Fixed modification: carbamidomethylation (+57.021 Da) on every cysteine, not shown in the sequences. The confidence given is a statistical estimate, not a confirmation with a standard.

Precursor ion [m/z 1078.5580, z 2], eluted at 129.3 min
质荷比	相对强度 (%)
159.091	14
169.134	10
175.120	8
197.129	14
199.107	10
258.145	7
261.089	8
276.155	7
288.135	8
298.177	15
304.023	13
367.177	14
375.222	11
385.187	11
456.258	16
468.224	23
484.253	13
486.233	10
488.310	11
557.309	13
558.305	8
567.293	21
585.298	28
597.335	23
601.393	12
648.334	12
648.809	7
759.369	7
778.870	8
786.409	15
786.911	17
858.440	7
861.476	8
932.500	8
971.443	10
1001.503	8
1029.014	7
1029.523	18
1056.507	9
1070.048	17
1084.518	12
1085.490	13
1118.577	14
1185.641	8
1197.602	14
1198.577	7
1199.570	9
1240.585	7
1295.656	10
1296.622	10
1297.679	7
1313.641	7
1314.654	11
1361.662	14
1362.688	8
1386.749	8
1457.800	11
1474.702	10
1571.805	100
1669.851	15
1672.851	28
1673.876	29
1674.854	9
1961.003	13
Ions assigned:
276.155 → y(2) +EK
375.222 → y(3) +V
488.310 → y(4) +L
601.393 → y(5) +L
861.476 → y(7) +ME
932.500 → y(8) +A
1118.577 → y(9) +W
1361.662 → y(11) +NE
1571.805 → y(13) +PL
786.409 → y(13)^2+
1672.851 → y(14) +T
1029.014 → y(17)^2+ +PTW
197.129 → b(2) +VP
298.177 → b(3) +T
484.253 → b(4) +W
585.298 → b(5) +T
1295.656 → b(11)
258.145 → y(2)-18
567.293 → b(5)-18
169.134 → a(2)
456.258 → a(4)
557.309 → a(5)
1070.048 → prec-17^2+
199.107 → PT internal
261.089 → ME internal
288.135 → TW internal
367.177 → PTW-18 internal
385.187 → PTW internal
486.233 → PTWT internal
159.091 → Imm-W
786.911 → y(13)^2+ iso1
Proposed sequence: VPTWTPLNEWAMELLVEK
Posterior probability: 99%
Competing matches: none in contention
Chemical formula: C101H154N22O28S | Mass error: -0.4 ppm | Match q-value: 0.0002 | Precursor neutral mass: 2155.101 Da | Order not fixed by the main ion series: P6-L7, N8-E9, M12-E13, E17-K18

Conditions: Digestion: trypsin. Spectra were acquired by HCD fragmentation; the instrument was Q Exactive HF.